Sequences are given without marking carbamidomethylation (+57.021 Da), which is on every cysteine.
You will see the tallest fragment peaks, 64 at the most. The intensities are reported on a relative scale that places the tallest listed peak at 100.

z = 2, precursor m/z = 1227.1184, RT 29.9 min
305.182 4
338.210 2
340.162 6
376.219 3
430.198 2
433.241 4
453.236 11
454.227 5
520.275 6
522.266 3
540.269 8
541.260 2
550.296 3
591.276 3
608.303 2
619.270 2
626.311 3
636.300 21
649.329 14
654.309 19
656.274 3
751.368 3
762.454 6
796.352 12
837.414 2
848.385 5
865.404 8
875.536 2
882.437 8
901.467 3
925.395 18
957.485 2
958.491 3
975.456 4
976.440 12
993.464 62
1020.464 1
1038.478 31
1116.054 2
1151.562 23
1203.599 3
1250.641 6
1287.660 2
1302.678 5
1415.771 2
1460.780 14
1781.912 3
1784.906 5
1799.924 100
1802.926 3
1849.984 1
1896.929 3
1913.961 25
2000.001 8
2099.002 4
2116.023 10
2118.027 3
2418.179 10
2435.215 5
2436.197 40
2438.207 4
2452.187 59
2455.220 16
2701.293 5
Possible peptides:
1. (-17.03)-QLIDSNPNQPLVILEM(+15.99)ESGASAK	99%
Mods: cyclisation to pyroglutamate on the N-terminus and oxidation on M16; Molecular formula: C105H173N27O38S; Mass error: +2.7 ppm; Protein match: Alanine--tRNA ligase, cytoplasmic (Aars1, Q8BGQ7); Protein positions: 847-869; Taxon: Mus musculus; Precursor neutral mass: 2452.222 Da; Stretches of unproven order: Q1-I3, P10-L11, M16-E17, S21-K23
Labelled peaks:
  305.182 y3
  338.210 b3
  340.162 internal-PNQ
  376.219 y4
  433.241 y5
  453.236 b4
  520.275 y6
  540.269 b5
  550.296 internal-PNQPL
  626.311 a6
  636.300 b6-18
  654.309 b6
  751.368 b7
  796.352 y8
  837.414 a8
  848.385 b8-17
  865.404 b8
  925.395 y9
  957.485 y18(2+)
  975.456 b9-18
  976.440 b9-17
  993.464 b9
  1020.464 y10-18
  1038.478 y10
  1151.562 y11
  1203.599 b11
  1250.641 y12
  1302.678 b12
  1415.771 b13
  1460.780 y14
  1781.912 y17-18
  1799.924 y17
  1896.929 y18-17
  1913.961 y18
  2099.002 y20-17
  2116.023 y20

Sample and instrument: The analysed material came from Mus musculus. The digestion used trypsin. The mass spectrometer used for acquisition was timsTOF Pro.